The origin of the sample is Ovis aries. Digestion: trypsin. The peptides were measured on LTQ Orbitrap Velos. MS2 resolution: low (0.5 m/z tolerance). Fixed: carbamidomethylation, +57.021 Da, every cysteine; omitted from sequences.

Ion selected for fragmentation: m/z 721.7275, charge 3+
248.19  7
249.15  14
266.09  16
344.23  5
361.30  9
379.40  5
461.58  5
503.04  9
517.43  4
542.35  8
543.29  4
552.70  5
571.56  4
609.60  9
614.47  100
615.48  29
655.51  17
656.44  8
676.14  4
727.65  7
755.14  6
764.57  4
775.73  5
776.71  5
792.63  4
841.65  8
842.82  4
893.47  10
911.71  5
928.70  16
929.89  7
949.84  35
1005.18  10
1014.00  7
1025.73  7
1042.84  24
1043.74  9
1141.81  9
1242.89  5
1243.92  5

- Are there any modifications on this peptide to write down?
  None to report.

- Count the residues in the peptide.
  Number of residues: 18.

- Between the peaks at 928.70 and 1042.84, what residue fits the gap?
  The distance between the peaks is 114.14, which fits the residue mass of asparagine (N), 114.04.

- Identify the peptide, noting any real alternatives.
  HQLYIHETVNSNIPTKLR
Confidence: firm

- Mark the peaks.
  {"y5": 614.47, "y16++": 949.84, "y5 13C": 615.48, "y9": 1042.84, "b5": 655.51, "y8": 928.70, "b2-NH3": 249.15, "y15++": 893.47, "y10": 1141.81, "y9 13C": 1043.74, "b3-H2O": 361.30, "b10-H2O++": 609.60, "b4": 542.35, "b5 13C": 656.44, "y7": 841.65, "y9-NH3": 1025.73, "y6": 727.65, "y8 13C": 929.89, "b2-H2O": 248.19, "y13++": 755.14, "b13++": 775.73, "b7++": 461.58, "y11": 1242.89, "y8-NH3": 911.71, "y11 13C": 1243.92, "b3": 379.40, "y7 13C": 842.82, "b6": 792.63, "y10++": 571.56, "a6": 764.57, "y4": 517.43}